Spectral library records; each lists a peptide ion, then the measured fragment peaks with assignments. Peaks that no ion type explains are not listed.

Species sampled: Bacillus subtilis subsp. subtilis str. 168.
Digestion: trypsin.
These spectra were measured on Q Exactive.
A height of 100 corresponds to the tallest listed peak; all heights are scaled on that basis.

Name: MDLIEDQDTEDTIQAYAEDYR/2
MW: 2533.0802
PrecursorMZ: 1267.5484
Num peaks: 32
136.077 4 immonium Y
175.119 15 y1
199.181 8 internal LI-CO
227.175 7 internal LI
229.119 6 internal DL
243.134 8 internal IE
244.094 3 internal DQ
247.075 51 b2
332.163 4 a3
338.182 76 y2
342.200 8 internal DLI
360.159 100 b3
445.247 11 a4
453.210 15 y3
471.245 6 internal DLIE
473.242 8 b4
582.250 14 y4
653.290 47 y5
816.354 27 y6
887.389 41 y7
998.426 7 y8-NH3
1015.450 57 y8
1128.525 13 y9
1229.578 14 y10
1344.598 17 y11
1473.641 19 y12
1574.692 22 y13
1689.718 28 y14
1800.755 3 y15-NH3
1817.774 8 y15
1932.814 10 y16
2061.834 4 y17
ID confidence: confident, 99%

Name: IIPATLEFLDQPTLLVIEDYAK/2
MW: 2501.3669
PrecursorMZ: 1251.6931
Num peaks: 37
141.102 8 internal PA-CO
147.113 5 y1
169.098 21 internal PA
187.145 4 internal TL-CO
199.181 17 a2
215.139 6 internal TL
218.150 6 y2
226.118 3 internal QP
227.176 11 b2
243.134 4 internal LE
252.134 30 internal PAT-H2O
270.145 45 internal PAT
344.184 6 internal TLE
381.216 10 y3
383.229 22 internal IPAT
390.204 6 internal LEF
425.278 4 internal PTLL
478.304 6 b5-H2O
496.239 11 y4
496.314 9 b5
503.285 3 internal LEFL
512.272 41 internal PATLE
524.345 6 internal PTLLV
591.384 5 b6-H2O
659.340 28 internal PATLEF
837.435 18 y7
885.511 13 b8
950.520 15 y8
1063.598 5 y9
1129.601 8 y20-H2O^2
1164.645 4 y10
1261.704 100 y11
1372.743 19 y12-NH3
1389.757 24 y12
1504.790 57 y13
1617.872 36 y14
1876.947 3 y16-NH3
ID confidence: confident, 99%